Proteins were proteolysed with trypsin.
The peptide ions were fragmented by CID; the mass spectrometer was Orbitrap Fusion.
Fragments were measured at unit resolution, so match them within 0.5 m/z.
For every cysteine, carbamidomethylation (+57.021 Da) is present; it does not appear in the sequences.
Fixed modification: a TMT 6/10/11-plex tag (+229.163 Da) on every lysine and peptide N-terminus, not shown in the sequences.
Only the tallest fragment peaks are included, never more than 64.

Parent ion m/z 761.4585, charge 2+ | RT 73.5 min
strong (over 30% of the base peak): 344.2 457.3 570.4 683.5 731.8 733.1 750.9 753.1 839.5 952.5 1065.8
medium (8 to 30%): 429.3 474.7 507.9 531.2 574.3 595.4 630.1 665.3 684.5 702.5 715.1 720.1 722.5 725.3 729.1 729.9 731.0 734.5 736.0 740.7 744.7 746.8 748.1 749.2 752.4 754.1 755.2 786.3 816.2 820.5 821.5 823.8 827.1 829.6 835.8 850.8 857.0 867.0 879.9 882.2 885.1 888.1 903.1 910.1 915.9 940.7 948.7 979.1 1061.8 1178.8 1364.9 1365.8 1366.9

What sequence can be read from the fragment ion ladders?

Given a precursor m/z of 761.4585 and a charge of 2+, the neutral mass equals 1520.902 Da.

Reading the y ions from the C-terminus, with water plus a proton (19.018) as the start:
y? 574.3: +555.3 = an unresolved gap
y? 702.5: +128.2 = Q
y? 839.5: +137.0 = H
y? 952.5: +113.0 = L/I
y? 1065.8: +113.3 = L/I
y? 1178.8: +113.0 = L/I
The gap from the last y ion to the whole peptide (MH+) is 343.1, which corresponds to N with the terminal +229.16

b series, reading in from the N-terminus, initial value a proton (1.007):
b1 344.2: +343.2 = N with the terminal +229.16
b2 457.3: +113.1 = L/I
b3 570.4: +113.1 = L/I
b4 683.5: +113.1 = L/I
b5 820.5: +137.0 = H
b6 948.7: +128.2 = Q
b7 1061.8: +113.1 = L/I
Last b ion to MH+ minus water: 442.1 = an unresolved gap

From these steps alone: NLLLHQL<gap 442.1>. Each L may be isoleucine.

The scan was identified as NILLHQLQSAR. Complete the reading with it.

Gap 442.1 -> QSAR (442.229)
Whole peptide: calculated 1520.899 Da, measured 1520.902.

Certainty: 0.99
Explained peaks: 839.5 is y7, 683.5 is b4, 952.5 is y8, 570.4 is b3, 1065.8 is y9, 344.2 is b1, 457.3 is b2, 752.4 is prec-H2O 2+, 702.5 is y6, 820.5 is b5, 1178.8 is y10, 429.3 is a2, 574.3 is y5, 948.7 is b6, 684.5 is b4 13C, 1061.8 is b7